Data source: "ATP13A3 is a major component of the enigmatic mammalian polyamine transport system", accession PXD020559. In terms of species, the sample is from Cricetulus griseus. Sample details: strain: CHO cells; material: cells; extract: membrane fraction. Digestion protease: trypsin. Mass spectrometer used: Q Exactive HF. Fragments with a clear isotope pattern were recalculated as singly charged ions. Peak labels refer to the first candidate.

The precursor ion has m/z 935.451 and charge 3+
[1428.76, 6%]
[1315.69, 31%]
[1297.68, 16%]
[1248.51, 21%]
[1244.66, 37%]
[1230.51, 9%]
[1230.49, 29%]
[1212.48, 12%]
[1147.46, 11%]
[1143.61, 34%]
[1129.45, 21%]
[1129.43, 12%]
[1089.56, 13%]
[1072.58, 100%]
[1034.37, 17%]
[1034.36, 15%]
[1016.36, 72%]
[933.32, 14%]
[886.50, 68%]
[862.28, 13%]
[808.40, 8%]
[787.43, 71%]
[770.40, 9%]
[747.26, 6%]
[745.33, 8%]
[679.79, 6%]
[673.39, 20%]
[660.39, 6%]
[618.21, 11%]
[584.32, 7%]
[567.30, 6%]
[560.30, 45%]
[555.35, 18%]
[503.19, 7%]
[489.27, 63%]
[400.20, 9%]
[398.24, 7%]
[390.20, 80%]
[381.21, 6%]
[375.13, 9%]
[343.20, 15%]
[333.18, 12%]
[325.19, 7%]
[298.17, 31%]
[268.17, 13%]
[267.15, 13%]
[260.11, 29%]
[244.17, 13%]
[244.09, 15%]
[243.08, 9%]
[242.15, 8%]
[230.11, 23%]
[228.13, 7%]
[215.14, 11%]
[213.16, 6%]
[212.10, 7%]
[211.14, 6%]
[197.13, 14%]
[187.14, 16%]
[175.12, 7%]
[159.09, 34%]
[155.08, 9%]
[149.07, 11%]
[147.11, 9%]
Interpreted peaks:
147.11  y1 +K
333.18  y3 +GE
390.20  y4 +G
489.27  y5 +V
560.30  y6 +A
673.39  y7 +L
787.43  y8 +N
886.50  y9 +V
1072.58  y10 +W
1143.61  y11 +A
1244.66  y12 +T
1315.69  y13 +A
260.11  b2 +MQ
375.13  b3 +D
503.19  b4 +Q
618.21  b5 +D
747.26  b6 +E
862.28  b7 +D
933.32  b8 +A
1034.37  b9 +T
1147.46  b10 +L
1248.51  b11 +T
770.40  y8-17
243.08  b2-17
1016.36  b9-18
1129.45  b10-18
1230.49  b11-18
187.14  int(TL-28)
197.13  int(TL-18)
212.10  int(TQ-18)
215.14  int(TL)
228.13  int(NL)
230.11  int(TQ)
242.15  int(QL)
244.09  int(QD)
325.19  int(LTQ-18)
343.20  int(LTQ)
398.24  int(VNLA)
400.20  int(WVN)
159.09  W immonium
Proposed sequence: MQDQDEDATLTQLATAWVNLAVGGEK
ID confidence: secure
Modifications: none
Monoisotopic mass: 2803.3334 Da
Intensity explained: 80%
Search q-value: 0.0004
Order taken from the database: M1-Q2, Q12-L13, G24-E25